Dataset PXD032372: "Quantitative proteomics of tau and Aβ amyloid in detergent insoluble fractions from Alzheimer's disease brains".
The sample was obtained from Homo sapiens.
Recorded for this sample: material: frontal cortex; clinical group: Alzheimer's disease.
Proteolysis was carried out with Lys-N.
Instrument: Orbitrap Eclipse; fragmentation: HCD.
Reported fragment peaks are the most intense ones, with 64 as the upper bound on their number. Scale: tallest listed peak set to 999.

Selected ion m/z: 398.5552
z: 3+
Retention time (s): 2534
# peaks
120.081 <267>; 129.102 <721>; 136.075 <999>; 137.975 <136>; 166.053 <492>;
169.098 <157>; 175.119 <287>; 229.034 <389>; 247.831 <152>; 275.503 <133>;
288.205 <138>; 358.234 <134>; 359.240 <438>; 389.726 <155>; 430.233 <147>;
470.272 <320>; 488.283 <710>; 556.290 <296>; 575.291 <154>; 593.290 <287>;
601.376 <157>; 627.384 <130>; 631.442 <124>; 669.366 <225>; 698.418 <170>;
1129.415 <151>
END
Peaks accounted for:
mz,ion
175.119,y1 +R
288.205,y2 +I
359.240,y3 +A
488.283,y4 +E
601.376,y5 +L
430.233,b4
593.290,b5 +Y
470.272,y4-H2O
575.291,b5-H2O
136.075,Y immonium
Likeliest peptide: KTEAYLEAIR, 99%
Calculated mass: 1192.6452 Da
Species: Homo sapiens
Precursor neutral mass: 1192.644 Da
Order taken from the database: K1-A4